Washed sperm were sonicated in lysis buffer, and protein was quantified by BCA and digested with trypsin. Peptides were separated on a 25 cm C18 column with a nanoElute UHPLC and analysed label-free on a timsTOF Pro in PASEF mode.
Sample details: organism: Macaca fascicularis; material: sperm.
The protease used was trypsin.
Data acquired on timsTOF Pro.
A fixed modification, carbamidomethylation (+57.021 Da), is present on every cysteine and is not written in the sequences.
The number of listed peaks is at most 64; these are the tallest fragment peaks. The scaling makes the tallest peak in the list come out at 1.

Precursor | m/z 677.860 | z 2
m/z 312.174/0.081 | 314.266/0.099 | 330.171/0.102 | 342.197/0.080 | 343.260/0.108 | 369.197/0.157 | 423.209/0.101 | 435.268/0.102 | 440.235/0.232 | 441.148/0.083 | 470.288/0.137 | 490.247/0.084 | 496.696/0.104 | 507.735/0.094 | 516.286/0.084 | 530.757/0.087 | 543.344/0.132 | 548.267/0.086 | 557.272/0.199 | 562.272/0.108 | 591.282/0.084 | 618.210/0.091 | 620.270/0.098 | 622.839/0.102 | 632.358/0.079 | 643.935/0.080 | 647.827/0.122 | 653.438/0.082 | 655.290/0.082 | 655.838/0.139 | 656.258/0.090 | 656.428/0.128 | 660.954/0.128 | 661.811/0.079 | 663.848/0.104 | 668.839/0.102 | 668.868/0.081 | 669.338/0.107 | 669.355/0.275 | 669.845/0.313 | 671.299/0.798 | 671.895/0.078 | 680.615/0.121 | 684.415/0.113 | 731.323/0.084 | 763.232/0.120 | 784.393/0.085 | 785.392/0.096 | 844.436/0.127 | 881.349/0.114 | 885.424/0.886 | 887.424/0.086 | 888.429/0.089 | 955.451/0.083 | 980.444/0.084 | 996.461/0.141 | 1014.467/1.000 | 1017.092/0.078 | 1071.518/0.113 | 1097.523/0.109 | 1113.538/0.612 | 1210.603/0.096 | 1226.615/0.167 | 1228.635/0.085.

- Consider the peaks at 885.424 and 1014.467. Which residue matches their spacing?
  The residue mass of glutamate (E) is 129.043, which matches the gap of 129.043.

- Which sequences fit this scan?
  KLVETLCAAGHR
P(correct): 0.99
Other contenders: none found

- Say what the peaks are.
  - 312.174: y2
- 342.197: int(LVE)
- 369.197: y3
- 423.209: y4-17
- 440.235: y4
- 470.288: b4
- 507.735: y9^2
- 548.267: y10-18^2
- 557.272: y10^2
- 656.428: a6
- 668.868: precursor-18^2
- 669.355: precursor-17^2
- 671.299: y6
- 684.415: b6
- 784.393: y7
- 844.436: b7
- 885.424: y8
- 996.461: y9-18
- 1014.467: y9
- 1113.538: y10
- 1226.615: y11

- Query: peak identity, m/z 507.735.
  m/z 507.735 is y9^2: the last 9 residues (ETLCAAGHR), charge 2+.

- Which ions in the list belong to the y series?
  y2, y3, y4, y6, y7, y8, y9, y10 and y11.

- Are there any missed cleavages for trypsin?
  Cleavage was missed after K1, for a total of 1.